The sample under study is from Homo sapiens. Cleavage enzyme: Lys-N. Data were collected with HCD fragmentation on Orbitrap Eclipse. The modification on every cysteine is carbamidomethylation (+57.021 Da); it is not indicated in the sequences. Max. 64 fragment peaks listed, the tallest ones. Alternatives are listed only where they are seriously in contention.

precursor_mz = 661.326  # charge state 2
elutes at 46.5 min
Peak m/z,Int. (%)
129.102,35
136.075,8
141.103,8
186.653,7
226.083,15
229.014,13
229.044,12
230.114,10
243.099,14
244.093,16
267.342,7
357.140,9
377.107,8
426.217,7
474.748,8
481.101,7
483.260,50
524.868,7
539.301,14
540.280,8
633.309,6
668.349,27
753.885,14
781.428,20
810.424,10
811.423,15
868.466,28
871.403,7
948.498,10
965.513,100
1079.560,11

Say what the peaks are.
int. EN-H2O (226.083) | b(2) (243.099) | int. EN (244.093) | b(3) (357.140) | y(7)-NH3^2 (426.217) | y(8)-NH3^2 (474.748) | y(8)^2 (483.260) | y(4) (539.301) | y(9)^2 (540.280) | y(5) (668.349) | y(6) (781.428) | y(7) (868.466) | y(8)-NH3 (948.498) | y(8) (965.513) | y(9) (1079.560)

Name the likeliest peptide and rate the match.
[Acetyl]-AENPSLENHRI
Estimated probability: 0.99

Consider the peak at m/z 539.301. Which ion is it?
mz=539.301; ion=y(4); description=the last 4 residues (NHRI), charge 1+

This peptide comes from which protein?
Importin subunit alpha-4 (KPNA3, O00505), residues 2 to 12.